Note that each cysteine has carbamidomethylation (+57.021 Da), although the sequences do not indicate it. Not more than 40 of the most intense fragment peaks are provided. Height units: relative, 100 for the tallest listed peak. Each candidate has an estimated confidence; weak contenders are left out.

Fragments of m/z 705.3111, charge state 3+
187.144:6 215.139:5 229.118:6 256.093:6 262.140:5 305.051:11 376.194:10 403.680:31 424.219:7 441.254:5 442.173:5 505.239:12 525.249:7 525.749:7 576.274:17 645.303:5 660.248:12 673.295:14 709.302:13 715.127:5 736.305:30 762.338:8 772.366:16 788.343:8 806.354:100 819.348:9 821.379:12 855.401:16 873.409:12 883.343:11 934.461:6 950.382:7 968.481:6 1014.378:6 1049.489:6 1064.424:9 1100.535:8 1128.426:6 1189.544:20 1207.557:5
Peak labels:
- 376.194: y3
- 505.239: y4
- 576.274: y5
- 736.305: y6
- 883.343: y7
- 442.173: y7(2+)
- 1014.378: y8
- 1128.426: y9
- 673.295: b6
- 772.366: b7
- 873.409: b8
- 1100.535: b10
- 819.348: y7-CH4SO
- 950.382: y8-CH4SO
- 1064.424: y9-CH4SO
- 762.338: y13-NH3(2+)
- 855.401: b8-H2O
- 968.481: b9-H2O
- 645.303: a6
Suggested sequence: TYHDGVVTINMM[Oxidation]CAESNR
Estimated confidence: 0.98
Not ruled out: none found
Modifications: oxidation on M12
Molecular formula: C85H136N26O31S3
Precursor error: +4.1 ppm
Explained intensity: 42%
Backbone bonds with an ion: 10 of 17
Organism: Mus musculus
Residues whose order the peaks leave open: T1-V6, S16-R18

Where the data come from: Species sampled: Mus musculus. Recorded for this sample: material: cerebrospinal fluid. Protein cleavage by trypsin. The spectra come from Q Exactive HF, and fragmentation was by HCD.